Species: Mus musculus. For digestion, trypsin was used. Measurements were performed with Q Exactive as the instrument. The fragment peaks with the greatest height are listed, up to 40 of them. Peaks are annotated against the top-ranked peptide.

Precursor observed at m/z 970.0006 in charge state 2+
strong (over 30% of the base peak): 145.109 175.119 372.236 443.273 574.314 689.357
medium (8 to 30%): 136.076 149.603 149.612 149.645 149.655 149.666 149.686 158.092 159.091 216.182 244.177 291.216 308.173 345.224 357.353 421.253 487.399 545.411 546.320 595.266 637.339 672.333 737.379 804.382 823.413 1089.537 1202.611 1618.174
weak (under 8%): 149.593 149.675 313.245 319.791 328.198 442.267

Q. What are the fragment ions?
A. y1 175.119; y3 345.224; y7 689.357; y8 804.382; y10 1089.537; y11 1202.611; b1 244.177; b2 372.236; b3 443.273; b4 574.314; b5 737.379; y1-17 158.092; y3-17 328.198; y7-17 672.333; a1 216.182; a4 546.320; immonium Y 136.076; immonium W 159.091; cleaved tag 145.109

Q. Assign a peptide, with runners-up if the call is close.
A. (itraq4)-VQAMYIWVDGTGEGLR
Match probability: 99%
Could also be: none

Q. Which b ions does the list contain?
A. b1, b2, b3, b4 and b5.

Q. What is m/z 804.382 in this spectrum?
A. The peak at m/z 804.382 is assigned to y8, which represents the last 8 residues (DGTGEGLR), charge 1+.

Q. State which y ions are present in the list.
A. y1, y3, y7, y8, y10 and y11.

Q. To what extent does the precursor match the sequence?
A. Calculated m/z: 969.9968; error: +3.9 ppm.